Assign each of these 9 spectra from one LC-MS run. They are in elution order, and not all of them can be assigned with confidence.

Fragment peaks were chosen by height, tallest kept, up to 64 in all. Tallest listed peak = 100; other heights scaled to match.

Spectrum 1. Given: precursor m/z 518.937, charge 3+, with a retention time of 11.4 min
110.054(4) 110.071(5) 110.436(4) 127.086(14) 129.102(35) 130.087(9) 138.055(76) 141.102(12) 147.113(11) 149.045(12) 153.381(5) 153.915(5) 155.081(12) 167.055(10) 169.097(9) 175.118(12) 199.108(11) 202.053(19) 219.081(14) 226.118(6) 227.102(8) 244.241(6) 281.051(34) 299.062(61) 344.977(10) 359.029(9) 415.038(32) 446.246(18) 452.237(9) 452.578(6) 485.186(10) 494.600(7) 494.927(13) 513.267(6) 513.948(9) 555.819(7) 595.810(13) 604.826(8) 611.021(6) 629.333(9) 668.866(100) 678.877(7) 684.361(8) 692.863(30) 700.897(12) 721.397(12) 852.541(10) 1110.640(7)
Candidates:
1) AM(ox)PEEEPVRGPAKK: high
Bond coverage: 4 of 13
Protein: Probable ATP-dependent RNA helicase DDX27 (DDX27, Q96GQ7)
Peak annotations: 129.102 -> y1-18; 130.087 -> y1-17; 147.113 -> y1; 155.081 -> b2-64; 219.081 -> b2; 226.118 -> int GPA; 446.246 -> y12^3; 485.186 -> int PEEE; 513.267 -> precursor-17^3; 555.819 -> y10^2; 668.866 -> y12^2; 852.541 -> y8; 1110.640 -> y10

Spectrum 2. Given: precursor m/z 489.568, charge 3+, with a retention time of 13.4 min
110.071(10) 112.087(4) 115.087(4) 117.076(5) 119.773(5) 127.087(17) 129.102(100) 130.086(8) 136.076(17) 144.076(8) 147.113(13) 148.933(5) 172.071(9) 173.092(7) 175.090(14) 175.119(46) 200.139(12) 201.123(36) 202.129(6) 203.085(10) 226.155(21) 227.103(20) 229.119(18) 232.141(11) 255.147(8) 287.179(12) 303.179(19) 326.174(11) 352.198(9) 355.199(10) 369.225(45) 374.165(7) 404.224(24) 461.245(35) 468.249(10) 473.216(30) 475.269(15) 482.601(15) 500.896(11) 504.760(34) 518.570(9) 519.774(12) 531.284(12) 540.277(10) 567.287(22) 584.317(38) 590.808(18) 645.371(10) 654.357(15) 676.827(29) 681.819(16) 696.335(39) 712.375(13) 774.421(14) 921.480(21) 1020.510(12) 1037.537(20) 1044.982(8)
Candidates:
1) NGDTASPKEYTAGR: very high
Bond coverage: 12 of 13
Protein: Protein disulfide-isomerase (P4HB, P07237)
Peak annotations: 112.087 -> immonium R-17; 136.076 -> immonium Y; 144.076 -> a2; 172.071 -> b2; 175.119 -> y1; 232.141 -> y2; 303.179 -> y3; 355.199 -> int PKE; 404.224 -> y4; 461.245 -> y8^2; 504.760 -> y9^2; 540.277 -> y10^2; 567.287 -> y5; 590.808 -> y11^2; 676.827 -> y13^2; 696.335 -> y6; 921.480 -> y8

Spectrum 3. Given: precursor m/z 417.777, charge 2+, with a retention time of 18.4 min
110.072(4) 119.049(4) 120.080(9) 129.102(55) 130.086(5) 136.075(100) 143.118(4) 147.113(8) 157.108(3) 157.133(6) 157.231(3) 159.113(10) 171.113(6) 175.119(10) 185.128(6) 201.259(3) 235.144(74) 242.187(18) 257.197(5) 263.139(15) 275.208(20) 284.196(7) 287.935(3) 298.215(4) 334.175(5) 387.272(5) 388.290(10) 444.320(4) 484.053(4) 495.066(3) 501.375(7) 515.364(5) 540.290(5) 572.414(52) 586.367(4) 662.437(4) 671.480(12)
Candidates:
1) YVALLKK: very high
Bond coverage: 6 of 6
Protein: Bifunctional glutamate/proline--tRNA ligase (EPRS1, P07814)
Peak annotations: 129.102 -> y1-18; 130.086 -> y1-17; 136.075 -> immonium Y; 143.118 -> int VA-28; 147.113 -> y1; 157.133 -> int AL-28; 171.113 -> int VA; 185.128 -> int AL; 235.144 -> a2; 242.187 -> int LK; 257.197 -> y2-18; 263.139 -> b2; 275.208 -> y2; 284.196 -> int VAL; 298.215 -> int ALL; 334.175 -> b3; 388.290 -> y3; 501.375 -> y4; 572.414 -> y5; 671.480 -> y6

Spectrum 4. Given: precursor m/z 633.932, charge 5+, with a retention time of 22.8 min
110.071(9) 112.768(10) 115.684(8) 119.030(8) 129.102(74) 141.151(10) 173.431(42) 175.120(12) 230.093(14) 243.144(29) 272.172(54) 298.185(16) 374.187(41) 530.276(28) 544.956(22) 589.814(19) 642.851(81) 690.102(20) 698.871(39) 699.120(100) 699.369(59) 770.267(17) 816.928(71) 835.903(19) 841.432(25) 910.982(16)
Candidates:
1) GGKMPGGPKPGGGPGLSTPGGHPKPPHRGGGEPR: low
Peak annotations: 110.071 -> immonium H; 175.120 -> y1; 243.144 -> b3; 272.172 -> y2; 374.187 -> b4; 530.276 -> y10^2; 544.956 -> y16^3; 642.851 -> y12^2; 816.928 -> y16^2

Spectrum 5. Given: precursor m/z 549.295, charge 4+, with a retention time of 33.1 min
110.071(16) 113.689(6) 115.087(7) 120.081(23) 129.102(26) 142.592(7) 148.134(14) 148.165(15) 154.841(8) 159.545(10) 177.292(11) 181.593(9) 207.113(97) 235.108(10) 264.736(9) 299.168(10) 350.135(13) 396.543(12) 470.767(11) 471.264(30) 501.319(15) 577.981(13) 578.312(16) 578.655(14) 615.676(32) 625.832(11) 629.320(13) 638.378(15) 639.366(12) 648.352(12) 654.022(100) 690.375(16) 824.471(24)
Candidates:
1) SFDLGRPGGAGQNISVHKTPR: high
Bond coverage: 6 of 20
Protein: Cytospin-B (SPECC1, Q5M775)
Peak annotations: 110.071 -> immonium H; 120.081 -> immonium F; 207.113 -> a2; 235.108 -> b2; 350.135 -> b3; 501.319 -> y4; 577.981 -> y17^3; 578.312 -> y17^3 M+1; 615.676 -> y18^3; 638.378 -> y5; 654.022 -> y19^3; 824.471 -> y7

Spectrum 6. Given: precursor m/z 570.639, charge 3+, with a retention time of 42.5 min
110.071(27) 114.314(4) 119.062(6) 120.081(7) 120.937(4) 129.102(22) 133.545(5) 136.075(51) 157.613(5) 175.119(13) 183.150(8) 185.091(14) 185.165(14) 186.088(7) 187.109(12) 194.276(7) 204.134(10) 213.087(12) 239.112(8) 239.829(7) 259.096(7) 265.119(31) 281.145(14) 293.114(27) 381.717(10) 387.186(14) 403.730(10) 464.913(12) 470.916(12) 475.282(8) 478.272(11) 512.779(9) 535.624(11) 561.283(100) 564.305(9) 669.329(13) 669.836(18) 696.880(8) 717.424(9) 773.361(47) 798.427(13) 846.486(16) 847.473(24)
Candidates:
1) QAQKVATPLPDPMASR: low
Peak annotations: 175.119 -> y1; 281.145 -> y5^2; 387.186 -> y7^2; 403.730 -> b8-18^2; 561.283 -> y5; 773.361 -> y7

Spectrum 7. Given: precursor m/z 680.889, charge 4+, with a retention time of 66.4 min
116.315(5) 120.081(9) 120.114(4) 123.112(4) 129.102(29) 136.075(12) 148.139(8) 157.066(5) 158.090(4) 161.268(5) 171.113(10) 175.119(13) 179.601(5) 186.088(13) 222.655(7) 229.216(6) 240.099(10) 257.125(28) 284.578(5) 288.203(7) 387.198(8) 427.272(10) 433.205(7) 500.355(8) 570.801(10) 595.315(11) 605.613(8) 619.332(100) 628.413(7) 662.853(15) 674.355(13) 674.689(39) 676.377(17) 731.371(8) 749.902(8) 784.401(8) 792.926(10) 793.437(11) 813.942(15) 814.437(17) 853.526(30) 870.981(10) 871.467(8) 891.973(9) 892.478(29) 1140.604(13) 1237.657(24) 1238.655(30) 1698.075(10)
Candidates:
1) SKGTAEKLKPEDITQIQPQQLVLR: high
Bond coverage: 7 of 23
Protein: Integrin beta-1 (ITGB1, P05556)
Peak annotations: 158.090 -> y1-17; 175.119 -> y1; 288.203 -> y2; 500.355 -> y4; 628.413 -> y5; 749.902 -> b14^2; 813.942 -> b15^2; 814.437 -> b15^2 M+1; 853.526 -> y7
Probably co-isolated: QGAPTSFLPPEASQLKPDR/3 at m/z 680.36, with 186.088 -> b2; 257.125 -> b3; 387.198 -> y3; 1140.604 -> y10; 1237.657 -> y11

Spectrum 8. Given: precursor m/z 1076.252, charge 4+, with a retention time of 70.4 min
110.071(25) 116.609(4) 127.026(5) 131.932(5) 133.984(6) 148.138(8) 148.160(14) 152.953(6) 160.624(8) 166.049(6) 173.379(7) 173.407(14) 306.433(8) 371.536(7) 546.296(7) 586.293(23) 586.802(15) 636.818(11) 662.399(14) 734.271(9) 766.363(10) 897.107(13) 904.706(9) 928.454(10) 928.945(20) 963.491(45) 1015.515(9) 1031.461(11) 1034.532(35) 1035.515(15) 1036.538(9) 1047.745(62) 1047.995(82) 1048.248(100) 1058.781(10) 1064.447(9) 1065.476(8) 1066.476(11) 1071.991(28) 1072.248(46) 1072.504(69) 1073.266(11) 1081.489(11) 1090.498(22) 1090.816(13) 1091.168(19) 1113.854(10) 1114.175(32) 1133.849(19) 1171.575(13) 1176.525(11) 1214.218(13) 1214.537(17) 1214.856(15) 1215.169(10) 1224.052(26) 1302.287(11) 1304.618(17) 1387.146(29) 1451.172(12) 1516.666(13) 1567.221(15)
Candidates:
1) DGARPDVTESESGSPEYRQQSAVPLDEETHAGEDVAVFAR: low
Peak annotations: 110.071 -> immonium H; 546.296 -> y5-17; 586.293 -> y11^2; 636.818 -> y12^2; 662.399 -> y6; 928.454 -> y17^2; 963.491 -> y9; 1031.461 -> b19^2; 1034.532 -> y10; 1047.995 -> y20-18^2; 1071.991 -> precursor-17^4; 1072.248 -> precursor-17^4 M+1; 1072.504 -> precursor-17^4 M+2; 1113.854 -> b31^3; 1171.575 -> y11; 1214.218 -> b34^3; 1224.052 -> b23^2; 1451.172 -> b27^2

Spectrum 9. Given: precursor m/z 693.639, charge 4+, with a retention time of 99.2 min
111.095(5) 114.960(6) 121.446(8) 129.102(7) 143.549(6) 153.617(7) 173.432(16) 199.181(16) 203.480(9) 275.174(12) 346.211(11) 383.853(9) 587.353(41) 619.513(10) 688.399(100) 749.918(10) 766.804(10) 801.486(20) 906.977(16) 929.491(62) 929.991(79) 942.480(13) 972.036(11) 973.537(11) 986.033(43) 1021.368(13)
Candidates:
1) ILESDRKEPLFGISTGNLITGLAAGAK: high
Bond coverage: 7 of 26
Protein: Carbamoyl-phosphate synthase [ammonia], mitochondrial (CPS1, P31327)
Peak annotations: 129.102 -> y1-18; 199.181 -> a2; 275.174 -> y3; 346.211 -> y4; 587.353 -> y7; 688.399 -> y8; 749.918 -> b13^2; 801.486 -> y9; 929.491 -> b17^2; 929.991 -> b17^2 M+1; 986.033 -> b18^2

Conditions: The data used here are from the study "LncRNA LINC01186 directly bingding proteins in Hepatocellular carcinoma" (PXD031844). Derived from Homo sapiens. RNA pulldown from HepG2 lysate with biotinylated LINC01186 or EGFP RNA; SDS-PAGE, Coomassie staining, in-gel trypsin digestion, ZipTip C18 cleanup; LC-MS/MS on Orbitrap Fusion; Proteome Discoverer 2.1 search. Recorded for this sample: strain: HepG2; material: cell lysate; extract: RNA pulldown, in-gel tryptic digest. Protein digestion was performed with trypsin. For these measurements the instrument was Orbitrap Fusion and fragmentation was done by HCD.